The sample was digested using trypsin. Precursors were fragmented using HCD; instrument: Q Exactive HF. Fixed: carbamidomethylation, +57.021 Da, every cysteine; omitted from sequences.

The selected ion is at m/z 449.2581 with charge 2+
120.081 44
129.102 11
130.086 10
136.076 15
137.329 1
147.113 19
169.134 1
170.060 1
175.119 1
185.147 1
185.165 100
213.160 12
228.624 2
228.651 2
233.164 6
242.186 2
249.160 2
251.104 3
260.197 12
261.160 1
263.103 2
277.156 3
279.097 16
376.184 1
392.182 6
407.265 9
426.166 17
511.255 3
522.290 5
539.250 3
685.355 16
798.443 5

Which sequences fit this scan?
VIYDFIK [very high]

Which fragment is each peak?
mz,ion
147.11,y(1)+
260.20,y(2)+
407.27,y(3)+
522.29,y(4)+
685.36,y(5)+
798.44,y(6)+
213.16,b(2)+
129.10,y(1)-H2O+
130.09,y(1)-NH3+
242.19,y(2)-H2O+
185.17,a(2)+
233.16,internal FI-CO
249.16,internal IY-CO
251.10,internal YD-CO
261.16,internal FI
263.10,internal DF
277.16,internal IY
279.10,internal YD
376.18,internal DFI
392.18,internal IYD
426.17,internal YDF
539.25,internal IYDF
120.08,imm(F)
136.08,imm(Y)

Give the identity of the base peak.
The signal at m/z 185.165 corresponds to a(2)+, namely the first 2 residues (VI), charge 1+, minus CO.

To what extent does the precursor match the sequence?
Error +1.0 ppm vs. calculated m/z 449.2577.

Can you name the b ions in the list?
b2.